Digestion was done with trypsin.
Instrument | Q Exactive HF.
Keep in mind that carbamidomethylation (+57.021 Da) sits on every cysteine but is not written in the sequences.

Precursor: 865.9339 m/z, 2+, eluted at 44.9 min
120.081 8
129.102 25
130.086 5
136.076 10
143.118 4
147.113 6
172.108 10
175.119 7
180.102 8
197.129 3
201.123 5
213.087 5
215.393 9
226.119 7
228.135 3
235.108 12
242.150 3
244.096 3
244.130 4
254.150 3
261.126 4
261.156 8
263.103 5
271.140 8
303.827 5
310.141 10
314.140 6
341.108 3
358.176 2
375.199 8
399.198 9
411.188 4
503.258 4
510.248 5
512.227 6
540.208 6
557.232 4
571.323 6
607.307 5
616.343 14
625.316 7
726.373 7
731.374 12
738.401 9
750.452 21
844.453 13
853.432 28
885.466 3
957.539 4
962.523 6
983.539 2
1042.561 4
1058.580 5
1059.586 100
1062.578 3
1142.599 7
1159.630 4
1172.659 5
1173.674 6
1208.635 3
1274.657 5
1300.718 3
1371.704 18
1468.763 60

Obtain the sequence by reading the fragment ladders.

Precursor neutral mass is 1729.853 Da (m/z 865.9339, charge state 2+).

y-ion series, C-terminus onward, starting at 19.018 (water plus a proton):
y1 147.113: +128.095 = K
y2 261.156: +114.043 = N
y3 375.199: +114.043 = N
y4 503.258: +128.059 = Q
y5 616.343: +113.085 = L/I
y6 731.374: +115.031 = D
y7 844.453: +113.079 = L/I
y8 957.539: +113.086 = L/I
y9 1058.580: +101.041 = T
y10 1159.630: +101.050 = T
y11 1274.657: +115.027 = D
y12 1371.704: +97.047 = P
y13 1468.763: +97.059 = P
Mass difference, last y ion to MH+: 262.10 = a mass that would fit D + F, or M + M

Partial sequence: [gap 262.10]PPDTTLLDLQNNK. Each L may be isoleucine.

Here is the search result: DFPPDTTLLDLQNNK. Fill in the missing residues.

262.10: DF, 262.095 by calculation
Calculated mass 1729.852 Da; observed 1729.853 Da.

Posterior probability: 99%
Peak annotations: 147.113 y1+ +K; 261.156 y2+ +N; 375.199 y3+ +N; 503.258 y4+ +Q; 616.343 y5+ +L; 731.374 y6+ +D; 844.453 y7+ +L; 957.539 y8+ +L; 1058.580 y9+ +T; 1159.630 y10+ +T; 1274.657 y11+ +D; 1371.704 y12+ +P; 1468.763 y13+ +P; 263.103 b2+ +DF; 129.102 y1-H2O+; 130.086 y1-NH3+; 244.130 y2-NH3+; 358.176 y3-NH3+; 1142.599 y10-NH3+; 571.323 y10-H2O++; 726.373 y13-NH3++; 235.108 a2+; 310.141 int PPD; 411.188 int PPDT; 625.316 int PPDTTL; 120.081 Imm-F